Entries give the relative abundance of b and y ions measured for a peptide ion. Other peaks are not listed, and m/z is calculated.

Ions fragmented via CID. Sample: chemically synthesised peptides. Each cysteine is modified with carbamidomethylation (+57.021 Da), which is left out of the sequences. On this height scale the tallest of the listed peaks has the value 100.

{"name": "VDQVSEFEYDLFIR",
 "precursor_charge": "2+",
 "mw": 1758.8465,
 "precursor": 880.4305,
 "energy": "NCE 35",
 "ms2": [[288.203, 10, "y(2)"], [343.161, 17, "b(3)"], [435.271, 30, "y(3)"], [442.230, 13, "b(4)"], [529.262, 4, "b(5)"], [548.355, 16, "y(4)"], [658.304, 16, "b(6)"], [659.819, 3, "y(10)²⁺"], [663.382, 27, "y(5)"], [773.383, 19, "y(12)²⁺"], [805.373, 16, "b(7)"], [826.446, 48, "y(6)"], [830.896, 3, "y(13)²⁺"], [934.415, 18, "b(8)"], [955.488, 44, "y(7)"], [1097.479, 13, "b(9)"], [1102.557, 84, "y(8)"], [1212.505, 13, "b(10)"], [1231.599, 30, "y(9)"], [1318.631, 100, "y(10)"], [1325.590, 27, "b(11)"], [1417.700, 16, "y(11)"], [1472.658, 17, "b(12)"], [1585.742, 10, "b(13)"]]}

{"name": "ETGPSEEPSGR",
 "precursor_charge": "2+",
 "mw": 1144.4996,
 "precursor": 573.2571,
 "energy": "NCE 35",
 "ms2": [[175.119, 2, "y(1)"], [231.098, 2, "b(2)"], [232.140, 3, "y(2)"], [319.172, 4, "y(3)"], [385.172, 1, "b(4)"], [416.225, 100, "y(4)"], [429.701, 20, "y(8)²⁺"], [458.212, 44, "y(9)²⁺"], [472.204, 3, "b(5)"], [508.736, 5, "y(10)²⁺"], [545.268, 82, "y(5)"], [601.246, 3, "b(6)"], [674.310, 16, "y(6)"], [730.289, 7, "b(7)"], [761.342, 4, "y(7)"], [858.395, 6, "y(8)"], [915.417, 11, "y(9)"]]}

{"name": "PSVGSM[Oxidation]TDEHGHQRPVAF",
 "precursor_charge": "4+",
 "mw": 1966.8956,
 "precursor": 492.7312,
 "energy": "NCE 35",
 "ms2": [[166.086, 8, "y(1)"], [185.092, 2, "b(2)"], [237.123, 2, "y(2)"], [284.160, 1, "b(3)"], [304.500, 1, "y(8)³⁺"], [341.182, 1, "b(4)"], [350.186, 3, "y(9)³⁺"], [359.206, 2, "y(6)²⁺"], [393.200, 5, "y(10)³⁺"], [417.840, 3, "b(12)³⁺"], [428.214, 2, "b(5)"], [431.543, 2, "y(11)³⁺"], [433.245, 2, "y(4)"], [456.246, 3, "y(8)²⁺"], [465.225, 7, "y(12)³⁺"], [512.560, 2, "b(14)³⁺"], [514.237, 2, "y(13)³⁺"], [524.775, 4, "y(9)²⁺"], [529.216, 4, "b(10)²⁺"], [543.248, 2, "y(14)³⁺"], [544.911, 1, "b(15)³⁺"], [562.255, 4, "y(15)³⁺"], [575.249, 5, "b(6)"], [577.934, 10, "b(16)³⁺"], [589.346, 11, "y(5)"], [601.613, 100, "b(17)³⁺"], [624.288, 9, "y(17)³⁺"], [626.257, 3, "b(12)²⁺"], [646.810, 11, "y(11)²⁺"], [697.334, 24, "y(12)²⁺"], [717.404, 2, "y(6)"], [842.878, 5, "y(15)²⁺"]]}

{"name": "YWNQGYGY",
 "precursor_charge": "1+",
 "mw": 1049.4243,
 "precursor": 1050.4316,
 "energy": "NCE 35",
 "ms2": [[350.150, 16, "b(2)"], [402.166, 3, "y(3)"], [459.187, 3, "y(4)"], [464.193, 11, "b(3)"], [587.246, 38, "y(5)"], [592.251, 50, "b(4)"], [649.273, 41, "b(5)"], [701.289, 66, "y(6)"], [812.336, 100, "b(6)"], [869.358, 38, "b(7)"], [887.368, 9, "y(7)"]]}

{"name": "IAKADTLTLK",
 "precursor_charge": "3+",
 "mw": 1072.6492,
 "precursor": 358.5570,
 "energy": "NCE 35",
 "ms2": [[130.602, 3, "y(2)²⁺"], [147.113, 5, "y(1)"], [157.115, 2, "b(3)²⁺"], [185.128, 3, "b(2)"], [237.668, 2, "y(4)²⁺"], [250.147, 4, "b(5)²⁺"], [260.197, 2, "y(2)"], [300.671, 3, "b(6)²⁺"], [361.245, 1, "y(3)"], [445.271, 17, "y(8)²⁺"], [474.329, 4, "y(4)"], [480.790, 100, "y(9)²⁺"], [499.287, 1, "b(5)"], [575.376, 2, "y(5)"], [600.335, 4, "b(6)"], [761.440, 3, "y(7)"]]}

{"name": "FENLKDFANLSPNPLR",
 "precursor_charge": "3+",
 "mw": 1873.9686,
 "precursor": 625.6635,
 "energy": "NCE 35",
 "ms2": [[277.118, 14, "b(2)"], [298.679, 13, "y(5)²⁺"], [342.195, 5, "y(6)²⁺"], [385.256, 7, "y(3)"], [391.161, 1, "b(3)"], [447.721, 1, "b(7)²⁺"], [455.759, 4, "y(8)²⁺"], [483.240, 3, "b(8)²⁺"], [491.277, 2, "y(9)²⁺"], [499.299, 3, "y(4)"], [504.245, 2, "b(4)"], [540.261, 8, "b(9)²⁺"], [564.812, 3, "y(10)²⁺"], [596.352, 100, "y(5)"], [632.340, 5, "b(5)"], [640.320, 18, "b(11)²⁺"], [683.383, 49, "y(6)"], [688.846, 2, "b(12)²⁺"], [745.867, 2, "b(13)²⁺"], [747.367, 2, "b(6)"], [796.468, 8, "y(7)"], [799.936, 21, "y(14)²⁺"], [850.936, 1, "b(15)²⁺"], [864.457, 2, "y(15)²⁺"], [894.436, 3, "b(7)"], [910.510, 3, "y(8)"], [965.473, 5, "b(8)"], [1079.516, 3, "b(9)"], [1192.600, 2, "b(10)"], [1279.632, 4, "b(11)"]]}

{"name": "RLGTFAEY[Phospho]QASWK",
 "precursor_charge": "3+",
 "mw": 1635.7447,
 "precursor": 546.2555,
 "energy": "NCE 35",
 "ms2": [[214.634, 2, "b(4)²⁺"], [246.134, 2, "y(4)²⁺"], [270.192, 2, "b(2)"], [288.169, 2, "b(5)²⁺"], [310.164, 7, "y(5)²⁺"], [323.687, 16, "b(6)²⁺"], [327.214, 2, "b(3)"], [333.192, 22, "y(2)"], [388.208, 19, "b(7)²⁺"], [420.224, 44, "y(3)"], [428.262, 8, "b(4)"], [431.678, 32, "y(6)²⁺"], [491.261, 35, "y(4)"], [496.200, 100, "y(7)²⁺"], [509.723, 44, "b(8)²⁺"], [531.718, 52, "y(8)²⁺"], [573.753, 41, "b(9)²⁺"], [575.330, 63, "b(5)"], [605.252, 6, "y(9)²⁺"], [609.271, 53, "b(10)²⁺"], [619.320, 26, "y(5)"], [646.367, 62, "b(6)"], [652.787, 17, "b(11)²⁺"], [655.776, 3, "y(10)²⁺"], [684.287, 3, "y(11)²⁺"], [740.829, 4, "y(12)²⁺"], [745.827, 35, "b(12)²⁺"], [775.410, 27, "b(7)"], [862.349, 38, "y(6)"], [991.392, 15, "y(7)"], [1018.439, 4, "b(8)"], [1062.429, 2, "y(8)"]]}

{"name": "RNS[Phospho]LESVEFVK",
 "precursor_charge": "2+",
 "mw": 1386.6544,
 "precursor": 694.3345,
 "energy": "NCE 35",
 "ms2": [[246.181, 26, "y(2)"], [271.151, 35, "b(2)"], [354.700, 5, "y(6)²⁺"], [393.250, 76, "y(3)"], [419.221, 12, "y(7)²⁺"], [433.692, 6, "b(7)²⁺"], [438.150, 7, "b(3)"], [475.763, 38, "y(8)²⁺"], [498.213, 12, "b(8)²⁺"], [522.292, 90, "y(4)"], [551.234, 13, "b(4)"], [559.262, 6, "y(9)²⁺"], [571.748, 20, "b(9)²⁺"], [616.284, 4, "y(10)²⁺"], [621.361, 27, "y(5)"], [680.276, 53, "b(5)"], [708.393, 57, "y(6)"], [767.308, 5, "b(6)"], [837.435, 51, "y(7)"], [866.377, 15, "b(7)"], [950.519, 100, "y(8)"], [995.419, 86, "b(8)"], [1117.518, 31, "y(9)"], [1142.488, 65, "b(9)"], [1231.561, 4, "y(10)"], [1241.556, 64, "b(10)"]]}

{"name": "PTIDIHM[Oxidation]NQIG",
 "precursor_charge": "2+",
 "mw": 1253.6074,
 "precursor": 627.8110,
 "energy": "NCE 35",
 "ms2": [[199.108, 2, "b(2)"], [312.192, 1, "b(3)"], [317.182, 1, "y(3)"], [412.702, 1, "b(7)²⁺"], [427.219, 12, "b(4)"], [431.225, 1, "y(4)"], [469.724, 5, "b(8)²⁺"], [472.219, 1, "y(8)²⁺"], [528.761, 4, "y(9)²⁺"], [533.753, 100, "b(9)²⁺"], [540.303, 9, "b(5)"], [578.260, 5, "y(5)"], [579.285, 3, "y(10)²⁺"], [590.295, 55, "b(10)²⁺"], [677.362, 8, "b(6)"], [715.319, 13, "y(6)"], [824.397, 4, "b(7)"], [828.403, 8, "y(7)"], [938.440, 4, "b(8)"], [943.430, 7, "y(8)"], [1056.514, 6, "y(9)"], [1066.499, 8, "b(9)"], [1157.562, 2, "y(10)"]]}

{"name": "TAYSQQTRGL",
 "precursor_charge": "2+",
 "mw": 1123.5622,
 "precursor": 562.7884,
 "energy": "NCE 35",
 "ms2": [[173.092, 6, "b(2)"], [189.123, 3, "y(2)"], [336.155, 10, "b(3)"], [345.224, 14, "y(3)"], [351.698, 3, "y(6)²⁺"], [395.214, 3, "y(7)²⁺"], [423.187, 6, "b(4)"], [446.272, 24, "y(4)"], [468.730, 26, "b(8)²⁺"], [476.746, 100, "y(8)²⁺"], [497.241, 17, "b(9)²⁺"], [512.265, 7, "y(9)²⁺"], [551.246, 9, "b(5)"], [574.331, 16, "y(5)"], [679.305, 9, "b(6)"], [702.389, 14, "y(6)"], [780.352, 5, "b(7)"], [789.421, 38, "y(7)"], [936.453, 10, "b(8)"], [952.485, 24, "y(8)"], [993.475, 2, "b(9)"]]}

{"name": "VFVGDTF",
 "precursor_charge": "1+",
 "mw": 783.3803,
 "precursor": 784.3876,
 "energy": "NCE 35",
 "ms2": [[247.144, 8, "b(2)"], [267.134, 5, "y(2)"], [346.213, 9, "b(3)"], [382.161, 3, "y(3)"], [403.234, 12, "b(4)"], [439.182, 7, "y(4)"], [518.261, 37, "b(5)"], [538.251, 94, "y(5)"], [619.309, 100, "b(6)"], [685.319, 8, "y(6)"]]}